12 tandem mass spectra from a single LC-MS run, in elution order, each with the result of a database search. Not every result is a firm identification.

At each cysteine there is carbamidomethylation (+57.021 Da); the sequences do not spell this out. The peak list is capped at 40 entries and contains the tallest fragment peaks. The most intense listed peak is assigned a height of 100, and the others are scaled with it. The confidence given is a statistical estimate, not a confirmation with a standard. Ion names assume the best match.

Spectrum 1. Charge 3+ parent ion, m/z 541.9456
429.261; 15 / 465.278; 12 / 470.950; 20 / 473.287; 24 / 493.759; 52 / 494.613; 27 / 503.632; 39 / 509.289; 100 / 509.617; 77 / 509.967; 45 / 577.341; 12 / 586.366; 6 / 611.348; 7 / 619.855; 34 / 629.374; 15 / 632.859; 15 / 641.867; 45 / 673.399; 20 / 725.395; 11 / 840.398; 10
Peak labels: 473.287 is y4; 586.366 is y5; 673.399 is y6; 840.398 is y7; 509.289 is p-H3PO4^3+
Rank 1: GRIEAVASS(+79.97)SLQGLR
Confidence in the match: tentative, 60%
Competing matches: GRIEAVAS(+79.97)SSLQGLR (doubtful, 30%)
Localization is not certain.

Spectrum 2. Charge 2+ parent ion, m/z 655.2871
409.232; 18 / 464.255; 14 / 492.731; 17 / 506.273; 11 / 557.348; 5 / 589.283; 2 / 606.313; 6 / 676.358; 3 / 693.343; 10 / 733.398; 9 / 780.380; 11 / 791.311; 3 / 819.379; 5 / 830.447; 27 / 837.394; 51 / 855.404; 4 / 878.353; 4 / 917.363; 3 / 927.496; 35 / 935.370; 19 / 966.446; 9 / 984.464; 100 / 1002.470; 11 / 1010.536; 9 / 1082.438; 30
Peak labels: 409.232 is y3; 791.311 is y6; 878.353 is y7; 935.370 is y8; 1082.438 is y9; 606.313 is y5-H3PO4; 693.343 is y6-H3PO4; 780.380 is y7-H3PO4; 837.394 is y8-H3PO4; 917.363 is y8-H2O; 984.464 is y9-H3PO4; 492.731 is y9-H3PO4^2+
Rank 1: NIFGSSQS(+79.97)PHR
Confidence in the match: fairly confident, 90%
Competing matches: NIFGSS(+79.97)QSPHR (doubtful, 5%)
Localization is not certain.

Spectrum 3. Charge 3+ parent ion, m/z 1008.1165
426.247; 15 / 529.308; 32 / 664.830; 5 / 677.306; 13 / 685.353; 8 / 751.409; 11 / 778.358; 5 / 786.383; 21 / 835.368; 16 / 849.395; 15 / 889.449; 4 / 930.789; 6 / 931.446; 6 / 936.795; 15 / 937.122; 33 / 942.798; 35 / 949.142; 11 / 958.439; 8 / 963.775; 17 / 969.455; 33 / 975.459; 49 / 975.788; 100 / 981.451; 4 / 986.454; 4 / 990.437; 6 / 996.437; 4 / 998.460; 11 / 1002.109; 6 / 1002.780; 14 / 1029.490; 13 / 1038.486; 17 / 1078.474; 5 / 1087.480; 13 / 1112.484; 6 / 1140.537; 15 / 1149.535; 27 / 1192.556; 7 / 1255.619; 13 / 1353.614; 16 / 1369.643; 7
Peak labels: 529.308 is y5; 1353.614 is y12; 677.306 is y12^2+; 990.437 is y18^2+; 1087.480 is y20^2+; 849.395 is b7; 986.454 is b8; 778.358 is b14^2+; 835.368 is b15^2+; 685.353 is y7-H3PO4; 1255.619 is y12-H3PO4; 981.451 is y18-H2O^2+; 1038.486 is y20-H3PO4^2+; 1078.474 is y20-H2O^2+; 426.247 is b4-H3PO4; 751.409 is b7-H3PO4; 1112.484 is b10-H2O; 664.830 is b13-H3PO4^2+; 786.383 is b15-H3PO4^2+; 975.459 is p-H3PO4^3+; 1002.109 is p-H2O^3+; 975.788 is p-H3PO4^3+ 13C
Rank 1: RS(+79.97)SLPLDHGSPAQENPESEKSS(+79.97)PAVSR
Confidence in the match: doubtful, 35%
Competing matches: RSS(+79.97)LPLDHGSPAQENPESEKSS(+79.97)PAVSR (doubtful, 30%); RS(+79.97)SLPLDHGSPAQENPESEKS(+79.97)SPAVSR (doubtful, 10%); RSS(+79.97)LPLDHGSPAQENPESEKS(+79.97)SPAVSR (doubtful, 10%)
Localization is not certain.

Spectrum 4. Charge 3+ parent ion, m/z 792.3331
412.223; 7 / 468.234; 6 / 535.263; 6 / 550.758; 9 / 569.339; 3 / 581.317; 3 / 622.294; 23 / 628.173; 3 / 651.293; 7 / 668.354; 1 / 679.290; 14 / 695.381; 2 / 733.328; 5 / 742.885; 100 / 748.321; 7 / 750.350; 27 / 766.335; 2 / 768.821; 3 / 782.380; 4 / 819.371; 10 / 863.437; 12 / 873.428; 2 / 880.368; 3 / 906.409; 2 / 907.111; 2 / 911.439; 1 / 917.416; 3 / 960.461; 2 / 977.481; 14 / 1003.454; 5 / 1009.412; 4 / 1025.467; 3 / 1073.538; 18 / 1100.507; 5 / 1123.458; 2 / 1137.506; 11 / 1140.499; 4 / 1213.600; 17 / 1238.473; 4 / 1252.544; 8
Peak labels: 535.263 is y4; 622.294 is y5; 750.350 is y6; 863.437 is y7; 977.481 is y8; 1137.506 is y9; 1252.544 is y10; 748.321 is y12^2+; 679.290 is b5; 766.335 is b6; 880.368 is b7; 1009.412 is b8; 1123.458 is b9; 1238.473 is b10; 733.328 is y6-NH3; 960.461 is y8-NH3; 468.234 is b4-H3PO4; 581.317 is b5-H3PO4; 668.354 is b6-H3PO4; 782.380 is b7-H3PO4; 911.439 is b8-H3PO4; 1025.467 is b9-H3PO4; 1140.499 is b10-H3PO4; 651.293 is a5
Rank 1: RNS(+79.97)QISNENDCNLQSCSLR
Confidence in the match: confident, 99%

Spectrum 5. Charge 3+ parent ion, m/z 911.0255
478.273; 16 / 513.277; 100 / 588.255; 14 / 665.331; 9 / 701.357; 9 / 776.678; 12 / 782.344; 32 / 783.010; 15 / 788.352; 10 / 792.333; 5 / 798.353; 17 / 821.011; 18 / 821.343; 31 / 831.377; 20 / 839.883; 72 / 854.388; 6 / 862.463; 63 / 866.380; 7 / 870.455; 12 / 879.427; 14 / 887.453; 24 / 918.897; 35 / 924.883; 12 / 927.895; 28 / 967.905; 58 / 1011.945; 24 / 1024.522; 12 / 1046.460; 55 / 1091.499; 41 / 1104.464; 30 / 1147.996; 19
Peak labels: 513.277 is y5; 701.357 is y7; 887.453 is y9; 1024.522 is y10; 798.353 is y15^2+; 967.905 is y18^2+; 1104.464 is y21^2+; 918.897 is y18-H3PO4^2+; 1011.945 is y20-H3PO4^2+
Rank 1: ATS(+79.97)PSSSVS(+79.97)GDFDDGHHSVSTPGPSR
Confidence in the match: tentative, 40%
Competing matches: ATS(+79.97)PSSS(+79.97)VSGDFDDGHHSVSTPGPSR (doubtful, 15%); ATSPS(+79.97)SSVS(+79.97)GDFDDGHHSVSTPGPSR (doubtful, 5%); AT(+79.97)SPSSSVS(+79.97)GDFDDGHHSVSTPGPSR (doubtful, 5%)
Localization is not certain.

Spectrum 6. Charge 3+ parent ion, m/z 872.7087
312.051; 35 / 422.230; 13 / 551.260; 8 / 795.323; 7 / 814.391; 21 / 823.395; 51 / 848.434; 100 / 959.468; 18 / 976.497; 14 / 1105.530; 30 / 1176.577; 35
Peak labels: 422.230 is y4; 551.260 is y5; 848.434 is y8; 976.497 is y9; 1105.530 is y10; 1176.577 is y11; 959.468 is y9-NH3
Rank 1: DTSATSQSVNGS(+79.97)PQAEQPSLESTSK
Confidence in the match: tentative, 45%
Competing matches: DTSATSQS(+79.97)VNGSPQAEQPSLESTSK (doubtful, 10%); DTSATS(+79.97)QSVNGSPQAEQPSLESTSK (doubtful, 10%); DTS(+79.97)ATSQSVNGSPQAEQPSLESTSK (doubtful, 10%)
Localization is not certain.

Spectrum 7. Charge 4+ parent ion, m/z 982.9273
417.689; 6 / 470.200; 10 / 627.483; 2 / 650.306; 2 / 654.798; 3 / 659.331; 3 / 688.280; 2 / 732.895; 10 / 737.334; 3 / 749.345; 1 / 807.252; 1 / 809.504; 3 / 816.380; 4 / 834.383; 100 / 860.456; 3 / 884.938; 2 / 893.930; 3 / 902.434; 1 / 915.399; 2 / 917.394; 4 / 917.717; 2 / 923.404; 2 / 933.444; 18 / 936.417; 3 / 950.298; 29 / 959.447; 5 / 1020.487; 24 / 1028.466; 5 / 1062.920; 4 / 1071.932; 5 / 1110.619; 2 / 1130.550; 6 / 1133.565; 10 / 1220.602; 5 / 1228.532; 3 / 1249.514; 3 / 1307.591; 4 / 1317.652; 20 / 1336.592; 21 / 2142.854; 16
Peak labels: 650.306 is y6; 737.334 is y7; 834.383 is y8; 417.689 is y8^2+; 933.444 is y9; 1020.487 is y10; 1133.565 is y11; 1220.602 is y12; 1317.652 is y13; 659.331 is y13^2+; 893.930 is y18^2+; 959.447 is b9; 1336.592 is b12; 2142.854 is b20; 1071.932 is b20^2+; 1249.514 is b24^2+; 816.380 is y8-H2O; 884.938 is y18-H2O^2+; 1028.466 is b10-H3PO4; 1062.920 is b20-H2O^2+; 470.200 is internal PGNSN
Rank 1: AETASQSQRS(+79.97)PISDNSGCDAPGNSNPSLSVPSSAESEK
Confidence in the match: leaning, 70%
Competing matches: AETAS(+79.97)QSQRSPISDNSGCDAPGNSNPSLSVPSSAESEK (doubtful, 5%); AETASQS(+79.97)QRSPISDNSGCDAPGNSNPSLSVPSSAESEK (doubtful, 5%)
Localization is not certain.

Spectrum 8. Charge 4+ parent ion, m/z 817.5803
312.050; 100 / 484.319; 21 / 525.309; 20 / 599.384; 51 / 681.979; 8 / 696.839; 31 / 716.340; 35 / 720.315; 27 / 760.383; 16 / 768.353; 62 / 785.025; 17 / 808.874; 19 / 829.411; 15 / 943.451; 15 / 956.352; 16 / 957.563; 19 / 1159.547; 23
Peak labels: 716.340 is y6; 829.411 is y7; 943.451 is y8; 1159.547 is y10
Rank 1: DSGCYIS(+79.97)SGNSDNGKEDLESENLSDMVHK
Confidence in the match: doubtful, 15%
Competing matches: DS(+79.97)GCYISSGNSDNGKEDLESENLSDMVHK (doubtful, 10%); DSGCYISSGNS(+79.97)DNGKEDLESENLSDMVHK (doubtful, 10%); DSGCYISS(+79.97)GNSDNGKEDLESENLSDMVHK (doubtful, 10%)
Localization is not certain.

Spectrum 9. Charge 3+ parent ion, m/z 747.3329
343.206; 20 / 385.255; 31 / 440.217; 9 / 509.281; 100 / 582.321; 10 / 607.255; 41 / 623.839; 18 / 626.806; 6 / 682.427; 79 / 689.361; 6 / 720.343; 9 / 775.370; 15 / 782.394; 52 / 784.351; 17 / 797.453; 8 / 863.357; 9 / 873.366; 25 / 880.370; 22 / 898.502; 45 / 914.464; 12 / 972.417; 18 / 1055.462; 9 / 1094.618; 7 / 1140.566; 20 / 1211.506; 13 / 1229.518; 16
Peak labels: 343.206 is y3; 607.255 is y5; 720.343 is y6; 880.370 is y7; 972.417 is b9; 509.281 is y5-H3PO4; 782.394 is y7-H3PO4; 863.357 is y7-NH3; 775.370 is b8-H3PO4; 1055.462 is b10-H2O; 1229.518 is b12-H2O
Rank 1: VDS(+79.97)PSHGLVTSSLCIPS(+79.97)PAR
Confidence in the match: leaning, 70%
Competing matches: VDSPS(+79.97)HGLVTSSLCIPS(+79.97)PAR (doubtful, 20%)
Localization is not certain.

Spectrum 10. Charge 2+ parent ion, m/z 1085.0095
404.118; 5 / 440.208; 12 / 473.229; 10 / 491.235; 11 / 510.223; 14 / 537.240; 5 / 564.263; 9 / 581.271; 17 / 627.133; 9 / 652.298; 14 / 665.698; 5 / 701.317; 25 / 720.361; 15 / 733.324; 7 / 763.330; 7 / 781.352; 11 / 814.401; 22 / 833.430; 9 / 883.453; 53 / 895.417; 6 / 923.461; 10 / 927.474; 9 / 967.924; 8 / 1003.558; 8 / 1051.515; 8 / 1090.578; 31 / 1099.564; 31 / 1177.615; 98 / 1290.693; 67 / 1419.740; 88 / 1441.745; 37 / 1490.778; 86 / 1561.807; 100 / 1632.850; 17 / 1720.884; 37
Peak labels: 720.361 is y8; 1003.558 is y11; 1090.578 is y12; 1177.615 is y13; 1290.693 is y14; 1419.740 is y15; 1490.778 is y16; 1561.807 is y17; 1632.850 is y18; 581.271 is b7-H3PO4; 652.298 is b8-H3PO4; 781.352 is b9-H3PO4
Rank 1: GS(+79.97)PQSAAAELSSGLLASAAASSR
Confidence in the match: fairly confident, 85%
Competing matches: GSPQS(+79.97)AAAELSSGLLASAAASSR (doubtful, 5%)
Localization is not certain.

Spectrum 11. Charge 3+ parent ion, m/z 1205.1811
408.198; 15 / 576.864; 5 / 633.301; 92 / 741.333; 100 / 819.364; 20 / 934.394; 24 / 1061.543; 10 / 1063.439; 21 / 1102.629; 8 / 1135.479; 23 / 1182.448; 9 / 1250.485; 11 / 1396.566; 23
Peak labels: 633.301 is y5; 819.364 is y7; 934.394 is y8; 1063.439 is y9; 1396.566 is y12
Rank 1: GLLGTS(+79.97)LLLDTVESESDDEYFDAEDGEPQTCK
Confidence in the match: doubtful, 15%
Competing matches: GLLGTSLLLDTVESES(+79.97)DDEYFDAEDGEPQTCK (doubtful, 10%); GLLGTSLLLDTVES(+79.97)ESDDEYFDAEDGEPQTCK (doubtful, 10%); GLLGTSLLLDTVESESDDEY(+79.97)FDAEDGEPQTCK (doubtful, 5%)
Localization is not certain.

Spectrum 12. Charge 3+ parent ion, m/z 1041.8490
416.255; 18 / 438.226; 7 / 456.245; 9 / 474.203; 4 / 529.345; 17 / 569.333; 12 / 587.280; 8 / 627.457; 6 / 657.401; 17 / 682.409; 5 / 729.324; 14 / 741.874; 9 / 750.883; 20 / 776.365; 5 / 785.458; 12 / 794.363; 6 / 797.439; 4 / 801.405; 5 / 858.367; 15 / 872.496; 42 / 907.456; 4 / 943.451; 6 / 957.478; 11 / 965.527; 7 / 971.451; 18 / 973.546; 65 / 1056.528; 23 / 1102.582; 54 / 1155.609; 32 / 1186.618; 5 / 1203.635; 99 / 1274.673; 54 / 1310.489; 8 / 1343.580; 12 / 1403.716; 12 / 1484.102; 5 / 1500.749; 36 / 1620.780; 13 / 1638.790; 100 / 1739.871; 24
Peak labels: 416.255 is y3; 529.345 is y4; 657.401 is y5; 785.458 is y6; 872.496 is y7; 973.546 is y8; 1102.582 is y9; 1203.635 is y10; 1274.673 is y11; 1403.716 is y12; 1500.749 is y13; 750.883 is y13^2+; 456.245 is b5; 569.333 is b6; 682.409 is b7; 797.439 is b8; 957.478 is b9; 1056.528 is b10; 1155.609 is b11; 1186.618 is y10-NH3; 741.874 is y13-H2O^2+; 438.226 is b5-H2O; 474.203 is internal DCVV
Rank 1: LGVADIIDCVVLTSS(+79.97)PEATETSQQLQLR
Confidence in the match: leaning, 65%
Competing matches: LGVADIIDCVVLTS(+79.97)SPEATETSQQLQLR (doubtful, 20%); LGVADIIDCVVLT(+79.97)SSPEATETSQQLQLR (doubtful, 15%)
Localization is not certain.

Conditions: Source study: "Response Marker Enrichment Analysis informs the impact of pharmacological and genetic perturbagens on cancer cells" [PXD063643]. Source species: Homo sapiens. The sample was digested using trypsin. The measurements were made on Q Exactive.